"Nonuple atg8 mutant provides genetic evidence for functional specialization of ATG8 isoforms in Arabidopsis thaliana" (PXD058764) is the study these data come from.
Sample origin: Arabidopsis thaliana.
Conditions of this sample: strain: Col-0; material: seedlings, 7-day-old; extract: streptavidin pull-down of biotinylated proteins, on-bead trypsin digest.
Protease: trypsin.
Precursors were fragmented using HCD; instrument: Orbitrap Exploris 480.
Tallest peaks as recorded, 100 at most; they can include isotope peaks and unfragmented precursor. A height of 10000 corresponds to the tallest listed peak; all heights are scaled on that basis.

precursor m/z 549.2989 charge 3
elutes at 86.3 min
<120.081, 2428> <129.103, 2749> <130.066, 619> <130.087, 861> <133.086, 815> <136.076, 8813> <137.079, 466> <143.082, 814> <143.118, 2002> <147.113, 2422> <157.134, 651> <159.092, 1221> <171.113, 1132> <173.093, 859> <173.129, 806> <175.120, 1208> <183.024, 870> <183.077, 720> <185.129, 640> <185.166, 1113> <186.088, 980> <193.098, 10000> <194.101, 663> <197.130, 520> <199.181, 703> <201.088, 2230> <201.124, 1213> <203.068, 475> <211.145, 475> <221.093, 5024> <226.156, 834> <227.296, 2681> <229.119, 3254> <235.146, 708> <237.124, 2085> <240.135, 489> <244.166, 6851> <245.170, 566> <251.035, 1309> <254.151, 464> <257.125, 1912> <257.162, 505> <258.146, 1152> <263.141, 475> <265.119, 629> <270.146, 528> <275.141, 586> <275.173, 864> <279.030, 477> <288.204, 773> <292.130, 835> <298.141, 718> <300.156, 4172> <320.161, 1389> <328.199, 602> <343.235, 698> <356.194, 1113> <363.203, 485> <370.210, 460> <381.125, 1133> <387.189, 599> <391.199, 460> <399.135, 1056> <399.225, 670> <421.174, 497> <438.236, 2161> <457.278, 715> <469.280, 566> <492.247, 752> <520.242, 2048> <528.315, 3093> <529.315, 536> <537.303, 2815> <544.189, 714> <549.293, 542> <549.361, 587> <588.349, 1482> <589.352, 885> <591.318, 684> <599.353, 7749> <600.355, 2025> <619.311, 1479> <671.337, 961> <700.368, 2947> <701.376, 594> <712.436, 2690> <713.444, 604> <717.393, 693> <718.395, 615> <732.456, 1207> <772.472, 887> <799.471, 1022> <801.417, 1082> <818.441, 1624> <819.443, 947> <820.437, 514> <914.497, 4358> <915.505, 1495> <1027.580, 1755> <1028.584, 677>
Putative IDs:
1. GYVEAVLN[Deamidated]SLAANVPK	0.99
Mods: deamidation on N8
Chemical formula: C74H120N18O24
Bonds covered: 13 of 15
Order not fixed by the main ion series: G1-Y2, E4-A5
Ion assignments:
147.113,y1
244.166,y2
343.235,y3
457.278,y4
528.315,y5
599.353,y6
712.436,y7
799.471,y8
914.497,y9
1027.580,y10
221.093,b2
320.161,b3
520.242,b5
619.311,b6
129.103,y1-H2O
130.087,y1-NH3
226.156,y2-H2O
193.098,a2
492.247,a5
591.318,a6
143.082,internal AA
143.118,internal AV-CO
157.134,internal LA-CO
171.113,internal AV
173.093,internal EA-CO
173.129,internal SL-CO
183.077,internal EA-H2O
185.129,internal LA
186.088,internal AN
197.130,internal VP
201.088,internal EA
201.124,internal SL
203.068,internal N[Deamidated]S
229.119,internal VE
235.146,internal YV-CO
257.125,internal AAN
263.141,internal YV
300.156,internal VEA
356.194,internal AANV
370.210,internal LAAN
387.189,internal N[Deamidated]SLA
399.225,internal VEAV
136.076,immonium Y
137.079,immonium Y M+1
194.101,a2 M+1
245.170,y2 M+1
529.315,y5 M+1
600.355,y6 M+1
713.444,y7 M+1
915.505,y9 M+1
1028.584,y10 M+1